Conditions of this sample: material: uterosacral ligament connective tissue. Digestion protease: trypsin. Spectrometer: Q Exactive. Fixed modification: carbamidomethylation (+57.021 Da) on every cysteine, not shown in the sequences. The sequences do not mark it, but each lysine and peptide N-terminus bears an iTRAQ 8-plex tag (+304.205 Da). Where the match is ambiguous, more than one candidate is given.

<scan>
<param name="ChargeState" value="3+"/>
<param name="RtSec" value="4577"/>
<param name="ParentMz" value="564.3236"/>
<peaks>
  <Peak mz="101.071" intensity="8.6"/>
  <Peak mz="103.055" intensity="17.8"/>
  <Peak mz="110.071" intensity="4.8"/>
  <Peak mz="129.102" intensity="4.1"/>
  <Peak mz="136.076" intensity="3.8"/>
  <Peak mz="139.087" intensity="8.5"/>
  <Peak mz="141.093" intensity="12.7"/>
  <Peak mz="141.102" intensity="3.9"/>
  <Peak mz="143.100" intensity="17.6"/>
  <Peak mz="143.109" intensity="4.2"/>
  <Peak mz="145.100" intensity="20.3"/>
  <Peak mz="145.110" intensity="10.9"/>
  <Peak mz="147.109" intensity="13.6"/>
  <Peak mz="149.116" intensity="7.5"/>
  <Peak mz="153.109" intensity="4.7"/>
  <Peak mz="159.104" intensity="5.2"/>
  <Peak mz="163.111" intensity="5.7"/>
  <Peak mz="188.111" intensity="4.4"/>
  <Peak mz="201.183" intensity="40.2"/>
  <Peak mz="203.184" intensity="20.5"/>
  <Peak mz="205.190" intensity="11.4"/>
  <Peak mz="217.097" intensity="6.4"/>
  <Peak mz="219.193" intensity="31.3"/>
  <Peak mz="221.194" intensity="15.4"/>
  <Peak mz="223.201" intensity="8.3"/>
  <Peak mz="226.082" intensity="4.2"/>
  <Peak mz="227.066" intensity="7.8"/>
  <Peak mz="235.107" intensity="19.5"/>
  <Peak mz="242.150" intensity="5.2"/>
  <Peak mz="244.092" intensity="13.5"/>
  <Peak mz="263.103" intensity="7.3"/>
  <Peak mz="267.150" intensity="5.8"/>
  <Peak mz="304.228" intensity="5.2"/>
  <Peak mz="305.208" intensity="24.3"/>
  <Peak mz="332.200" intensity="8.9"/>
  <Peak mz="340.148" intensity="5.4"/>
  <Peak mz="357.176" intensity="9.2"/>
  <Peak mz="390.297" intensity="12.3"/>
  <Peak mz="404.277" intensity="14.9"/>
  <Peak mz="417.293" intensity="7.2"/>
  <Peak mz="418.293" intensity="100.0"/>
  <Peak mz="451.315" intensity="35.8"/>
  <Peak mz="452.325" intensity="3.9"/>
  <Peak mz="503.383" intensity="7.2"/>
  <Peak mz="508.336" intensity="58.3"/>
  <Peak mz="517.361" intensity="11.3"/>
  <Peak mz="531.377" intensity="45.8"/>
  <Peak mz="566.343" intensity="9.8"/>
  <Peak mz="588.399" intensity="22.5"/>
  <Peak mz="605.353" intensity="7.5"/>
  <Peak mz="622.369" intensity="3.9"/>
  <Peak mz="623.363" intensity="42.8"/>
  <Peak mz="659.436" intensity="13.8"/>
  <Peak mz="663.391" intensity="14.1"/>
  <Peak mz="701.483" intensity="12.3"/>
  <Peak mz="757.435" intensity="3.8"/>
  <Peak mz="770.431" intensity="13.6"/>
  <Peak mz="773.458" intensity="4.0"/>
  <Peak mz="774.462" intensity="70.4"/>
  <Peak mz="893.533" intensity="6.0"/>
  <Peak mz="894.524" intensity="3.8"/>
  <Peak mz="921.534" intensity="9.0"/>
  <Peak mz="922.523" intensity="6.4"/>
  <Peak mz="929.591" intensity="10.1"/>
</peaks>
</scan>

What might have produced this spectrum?
LLQDFFN(deam)GK
How sure: confident, 99%

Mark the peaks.
101.071 [imm. Q], 235.107 [int DF-28], 242.150 [int LQ], 244.092 [int QD], 263.103 [int DF], 305.208 [whole tag], 357.176 [int LQD], 390.297 [a1], 418.293 [b1], 451.315 [y1], 503.383 [a2], 508.336 [y2], 531.377 [b2], 605.353 [y3-18], 623.363 [y3], 659.436 [b3], 757.435 [b4-17], 770.431 [y4], 774.462 [b4], 893.533 [a5], 921.534 [b5]

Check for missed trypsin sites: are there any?
No missed cleavages.

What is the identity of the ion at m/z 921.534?
That's b5 at m/z 921.534, in other words the first 5 residues (LLQDF), charge 1+.